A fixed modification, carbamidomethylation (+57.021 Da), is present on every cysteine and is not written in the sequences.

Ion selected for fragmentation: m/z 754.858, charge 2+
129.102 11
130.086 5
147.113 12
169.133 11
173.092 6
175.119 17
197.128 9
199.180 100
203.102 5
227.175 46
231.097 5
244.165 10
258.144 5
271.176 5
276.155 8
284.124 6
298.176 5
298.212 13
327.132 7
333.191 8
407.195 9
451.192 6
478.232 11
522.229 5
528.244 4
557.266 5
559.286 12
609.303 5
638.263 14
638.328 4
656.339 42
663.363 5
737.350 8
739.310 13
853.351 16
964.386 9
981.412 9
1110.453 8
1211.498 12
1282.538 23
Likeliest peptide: IIATEQNTCAMEK (near certain)
Modified residues: only the fixed ones
Chemical formula: C61H105N17O23S2
Explained intensity: 66%
Backbone bonds with an ion: 11 of 12
From protein: TPR and ankyrin repeat-containing protein 1 (TRANK1, O15050)
Precursor neutral mass: 1507.701 Da
Fragment assignments: y1 147.113, y2 276.155, y3 407.195, y4 478.232, y5 638.263, y6 739.310, y7 853.351, y8 981.412, y9 1110.453, y10 1211.498, y11 1282.538, b2 227.175, b3 298.212, y1-H2O 129.102, y1-NH3 130.086, y2-H2O 258.144, y8-NH3 964.386, a2 199.180, int. AT 173.092, int. TE-CO 203.102, int. TE 231.097

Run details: The sample under study is from Homo sapiens. The proteins had been digested by trypsin. Method used for fragmentation: HCD.